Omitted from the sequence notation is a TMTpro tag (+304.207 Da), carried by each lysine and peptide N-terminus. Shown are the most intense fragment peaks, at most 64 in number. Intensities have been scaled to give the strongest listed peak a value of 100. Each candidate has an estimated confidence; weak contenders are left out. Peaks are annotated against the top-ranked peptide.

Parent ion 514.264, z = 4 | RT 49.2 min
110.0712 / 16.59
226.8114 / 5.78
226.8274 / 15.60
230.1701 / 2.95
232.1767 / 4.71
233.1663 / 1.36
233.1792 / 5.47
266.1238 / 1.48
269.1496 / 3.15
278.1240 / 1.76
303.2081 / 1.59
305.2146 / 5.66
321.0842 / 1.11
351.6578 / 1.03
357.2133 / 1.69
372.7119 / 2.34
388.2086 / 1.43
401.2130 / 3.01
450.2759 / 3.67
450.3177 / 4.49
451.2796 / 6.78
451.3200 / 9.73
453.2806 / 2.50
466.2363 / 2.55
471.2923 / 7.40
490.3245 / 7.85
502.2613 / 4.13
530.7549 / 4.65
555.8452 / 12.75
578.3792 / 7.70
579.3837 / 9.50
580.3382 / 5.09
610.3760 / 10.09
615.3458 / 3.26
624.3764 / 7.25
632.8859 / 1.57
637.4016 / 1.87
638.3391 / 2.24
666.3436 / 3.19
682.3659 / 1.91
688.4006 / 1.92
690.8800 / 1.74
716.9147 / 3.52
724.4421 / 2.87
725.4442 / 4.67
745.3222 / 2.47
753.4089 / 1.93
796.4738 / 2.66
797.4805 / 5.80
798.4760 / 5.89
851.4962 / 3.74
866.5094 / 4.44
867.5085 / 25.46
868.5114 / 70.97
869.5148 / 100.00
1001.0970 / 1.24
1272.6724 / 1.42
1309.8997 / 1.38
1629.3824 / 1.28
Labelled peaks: {"401.21": "y3", "502.26": "y4", "615.35": "y5", "666.34": "b3", "466.24": "b6^2", "530.75": "b7^2", "110.07": "imm. H", "305.21": "intact tag"}
Putative peptide: EMTHAGELEHLTPER (prob. 0.90)
Calculated mass: 2053.0223 Da; Matched intensity: 10%; Bond coverage: 6 of 14; Precursor neutral mass: 2053.027 Da

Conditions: Proteins were cut into peptides with trypsin. Instrument = Orbitrap Fusion Lumos.